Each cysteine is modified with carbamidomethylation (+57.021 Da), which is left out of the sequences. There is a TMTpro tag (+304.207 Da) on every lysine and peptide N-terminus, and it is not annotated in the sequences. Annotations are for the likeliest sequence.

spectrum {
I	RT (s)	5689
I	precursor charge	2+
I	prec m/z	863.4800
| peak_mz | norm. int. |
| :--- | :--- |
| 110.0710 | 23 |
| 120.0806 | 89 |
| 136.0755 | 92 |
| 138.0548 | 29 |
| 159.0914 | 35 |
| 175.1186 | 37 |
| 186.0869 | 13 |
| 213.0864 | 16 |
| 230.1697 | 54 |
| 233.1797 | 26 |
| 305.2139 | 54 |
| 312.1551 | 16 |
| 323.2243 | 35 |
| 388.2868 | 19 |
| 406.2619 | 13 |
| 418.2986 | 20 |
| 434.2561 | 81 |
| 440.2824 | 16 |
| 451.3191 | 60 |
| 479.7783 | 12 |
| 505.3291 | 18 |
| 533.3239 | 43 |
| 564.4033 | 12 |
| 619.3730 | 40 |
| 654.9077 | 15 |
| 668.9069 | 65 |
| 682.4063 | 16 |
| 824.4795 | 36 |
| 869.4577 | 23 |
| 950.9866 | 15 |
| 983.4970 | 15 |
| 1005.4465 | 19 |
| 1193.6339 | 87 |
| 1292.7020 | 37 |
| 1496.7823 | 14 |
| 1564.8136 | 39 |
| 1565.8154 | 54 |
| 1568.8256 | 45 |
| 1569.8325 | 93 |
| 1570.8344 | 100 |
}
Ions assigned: 120.0806 [imm. F]; 1193.6339 [y10]; 434.2561 [b1]; 305.2139 [cleaved tag]; 533.3239 [b2]; 175.1186 [y1]; 1292.7020 [y11]; 869.4577 [y7]; 505.3291 [a2]; 983.4970 [y8]; 406.2619 [a1]
Assignment: EVPLNTIIFM(diox)GR
Estimated confidence: 0.40
Alternatives: something else, probability 0.60

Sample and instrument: The biological material was derived from Homo sapiens. For digestion, trypsin was used. The instrument was Orbitrap Exploris 480, and the fragmentation method was HCD.